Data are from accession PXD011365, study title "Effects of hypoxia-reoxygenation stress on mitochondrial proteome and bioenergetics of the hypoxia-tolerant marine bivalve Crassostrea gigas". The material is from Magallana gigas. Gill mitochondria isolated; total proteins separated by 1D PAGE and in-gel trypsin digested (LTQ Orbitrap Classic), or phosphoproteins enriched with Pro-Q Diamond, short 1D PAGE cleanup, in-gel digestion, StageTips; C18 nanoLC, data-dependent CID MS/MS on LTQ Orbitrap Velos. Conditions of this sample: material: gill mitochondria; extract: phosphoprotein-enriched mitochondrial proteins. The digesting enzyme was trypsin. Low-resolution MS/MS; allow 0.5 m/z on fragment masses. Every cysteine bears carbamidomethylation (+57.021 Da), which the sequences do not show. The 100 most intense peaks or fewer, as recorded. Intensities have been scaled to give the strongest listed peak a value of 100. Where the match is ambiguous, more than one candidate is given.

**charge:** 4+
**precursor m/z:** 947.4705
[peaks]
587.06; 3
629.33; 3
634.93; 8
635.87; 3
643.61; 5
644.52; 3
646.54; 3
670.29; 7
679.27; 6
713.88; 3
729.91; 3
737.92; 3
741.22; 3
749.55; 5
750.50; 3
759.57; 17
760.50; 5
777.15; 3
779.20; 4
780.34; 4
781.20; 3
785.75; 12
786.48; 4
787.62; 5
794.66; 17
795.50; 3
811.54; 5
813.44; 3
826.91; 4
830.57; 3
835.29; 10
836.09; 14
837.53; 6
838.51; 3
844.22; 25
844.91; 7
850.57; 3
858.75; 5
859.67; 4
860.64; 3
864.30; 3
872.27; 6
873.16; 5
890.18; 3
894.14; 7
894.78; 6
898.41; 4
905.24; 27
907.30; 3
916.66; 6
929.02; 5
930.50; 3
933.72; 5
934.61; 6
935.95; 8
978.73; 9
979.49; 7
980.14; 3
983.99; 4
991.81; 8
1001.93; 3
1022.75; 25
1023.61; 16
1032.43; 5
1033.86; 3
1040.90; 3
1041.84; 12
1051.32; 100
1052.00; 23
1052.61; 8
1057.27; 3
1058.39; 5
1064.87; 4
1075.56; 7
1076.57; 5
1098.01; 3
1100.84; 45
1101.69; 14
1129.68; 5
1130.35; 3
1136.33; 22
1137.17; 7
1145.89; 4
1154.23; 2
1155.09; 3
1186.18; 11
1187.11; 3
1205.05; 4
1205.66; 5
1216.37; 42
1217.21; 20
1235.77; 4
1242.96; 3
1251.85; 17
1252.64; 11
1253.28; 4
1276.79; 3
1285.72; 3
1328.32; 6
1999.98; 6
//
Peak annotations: 978.73 [y17(2+)], 1022.75 [y18(2+) +S], 1051.32 [y19(2+) +G], 1100.84 [y20(2+) +V], 1136.33 [y21(2+) +A], 1216.37 [y22(2+) +C], 1251.85 [y23(2+) +A], 905.24 [y25(3+) +PL], 1075.56 [b10], 794.66 [b15(2+)], 844.22 [b16(2+) +V], 813.44 [y7-18], 1076.57 [b10 iso1]
Call: ALHFNTYGGNPLACAVGSAVLDVIEEEKIQENAEK
Reliability: 0.90
Elemental formula: C165H260N44O56S; Theoretical neutral mass: 3785.8571 Da; Mass error: -1.1 ppm; Backbone bonds with an ion: 8 of 34; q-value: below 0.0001; Measured neutral mass: 3785.853 Da; Order not shown by the fragments: A1-N10, P11-L12, A19-K35